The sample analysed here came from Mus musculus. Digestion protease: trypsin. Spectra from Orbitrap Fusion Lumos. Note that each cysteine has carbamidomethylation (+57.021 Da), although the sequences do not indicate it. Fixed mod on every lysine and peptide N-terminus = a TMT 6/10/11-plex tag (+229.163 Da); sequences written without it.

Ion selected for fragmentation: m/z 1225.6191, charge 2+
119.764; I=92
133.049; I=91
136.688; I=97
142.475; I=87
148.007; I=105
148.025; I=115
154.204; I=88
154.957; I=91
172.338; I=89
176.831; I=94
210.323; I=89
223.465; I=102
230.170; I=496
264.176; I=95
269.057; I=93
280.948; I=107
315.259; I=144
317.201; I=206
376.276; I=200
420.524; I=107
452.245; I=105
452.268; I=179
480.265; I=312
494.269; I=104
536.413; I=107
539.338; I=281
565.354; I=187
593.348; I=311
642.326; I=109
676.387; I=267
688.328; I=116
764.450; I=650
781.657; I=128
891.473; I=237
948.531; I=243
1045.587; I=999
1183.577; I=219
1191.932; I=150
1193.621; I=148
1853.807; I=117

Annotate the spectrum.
{"230.170": "whole tag", "317.201": "b1", "376.276": "y1", "452.268": "a2", "480.265": "b2", "539.338": "y2", "565.354": "a3", "593.348": "b3", "676.387": "b4-CH4SO", "764.450": "y4", "891.473": "b6-CH4SO", "948.531": "y6", "1045.587": "y7", "1183.577": "b8-CH4SO", "1193.621": "precursor-CH4SO 2+"}

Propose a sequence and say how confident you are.
SYLM(+15.99)TNYESAPPSPQYK 99%

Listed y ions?
y1, y2, y4, y6 and y7.

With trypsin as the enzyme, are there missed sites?
Missed sites: 0.